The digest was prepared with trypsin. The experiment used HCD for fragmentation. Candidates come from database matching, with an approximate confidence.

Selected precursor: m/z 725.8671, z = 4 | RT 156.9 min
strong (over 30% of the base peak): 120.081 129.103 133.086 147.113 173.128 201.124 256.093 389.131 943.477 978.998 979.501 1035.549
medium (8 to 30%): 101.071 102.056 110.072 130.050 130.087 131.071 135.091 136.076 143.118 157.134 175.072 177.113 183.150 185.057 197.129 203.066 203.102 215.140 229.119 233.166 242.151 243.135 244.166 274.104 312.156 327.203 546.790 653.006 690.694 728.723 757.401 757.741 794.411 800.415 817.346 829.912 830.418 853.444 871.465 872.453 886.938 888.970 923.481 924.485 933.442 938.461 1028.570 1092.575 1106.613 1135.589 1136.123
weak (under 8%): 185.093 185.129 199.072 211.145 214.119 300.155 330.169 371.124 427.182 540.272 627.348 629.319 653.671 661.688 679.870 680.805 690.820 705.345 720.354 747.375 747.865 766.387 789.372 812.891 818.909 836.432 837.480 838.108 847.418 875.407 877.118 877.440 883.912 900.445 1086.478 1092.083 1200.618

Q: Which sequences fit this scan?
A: DSADIESILALNPRTQTHATLC(+57.02)STSAK
Posterior probability: 99%

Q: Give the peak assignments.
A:
979.501 → y18++ 13C
201.124 → y2-NH3+
389.131 → b4+
978.998 → y18++
147.113 → y1+
129.103 → y1-H2O+
1035.549 → y19++
943.477 → y17++
256.093 → b3-H2O+
175.072 → a2+
800.415 → y22+++
203.066 → b2+
757.741 → y21+++ 13C
110.072 → Imm-H
690.694 → y19+++
830.418 → y15++ 13C
185.057 → b2-H2O+
886.938 → y16++
757.401 → y21+++
274.104 → b3+
130.087 → y1-NH3+
1135.589 → y21++
829.912 → y15++
938.461 → y9+
653.006 → y18+++
102.056 → Imm-E
101.071 → Imm-Q
371.124 → b4-H2O+
629.319 → y17+++
838.108 → y23+++
766.387 → y7+
300.155 → internal ADI
1092.083 → y20++

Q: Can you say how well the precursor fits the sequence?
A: That is an error of +1.6 ppm, since the calculated m/z is 725.8659.